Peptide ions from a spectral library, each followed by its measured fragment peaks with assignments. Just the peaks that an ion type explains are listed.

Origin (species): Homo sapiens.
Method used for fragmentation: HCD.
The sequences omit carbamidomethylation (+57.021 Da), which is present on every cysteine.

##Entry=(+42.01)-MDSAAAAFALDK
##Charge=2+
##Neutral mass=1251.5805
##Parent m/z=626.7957
104.05 : 39 "immonium M"
120.08 : 59 "immonium F"
129.10 : 23 "y(1)-H2O"
130.09 : 14 "y(1)-NH3"
143.08 : 10 "int AA"
146.06 : 63 "a(1)"
147.11 : 28 "y(1)"
159.08 : 10 "int SA"
174.06 : 100 "b(1)"
175.07 : 15 "int DS-CO"
185.06 : 27 "int DS-H2O"
201.12 : 16 "int LD-CO"
203.07 : 11 "int DS"
214.12 : 12 "int AAA"
219.11 : 14 "int AF"
229.12 : 7 "int LD"
230.11 : 6 "int SAA"
256.09 : 23 "int DSA-H2O"
262.14 : 33 "y(2)"
274.10 : 9 "int DSA"
285.16 : 8 "int AAAA"
289.09 : 44 "b(2)"
290.15 : 19 "int AAF"
345.14 : 7 "int DSAA"
348.12 : 12 "a(3)"
358.11 : 71 "b(3)-H2O"
361.19 : 19 "int AAAF"
375.22 : 24 "y(3)"
376.12 : 20 "b(3)"
429.14 : 54 "b(4)-H2O"
446.26 : 29 "y(4)"
447.16 : 23 "b(4)"
518.19 : 17 "b(5)"
589.23 : 7 "b(6)"
593.33 : 27 "y(5)"
664.37 : 38 "y(6)"
735.40 : 55 "y(7)"
806.44 : 70 "y(8)"
877.48 : 24 "y(9)"
964.51 : 17 "y(10)"
1079.54 : 18 "y(11)"
Probability correct: 0.99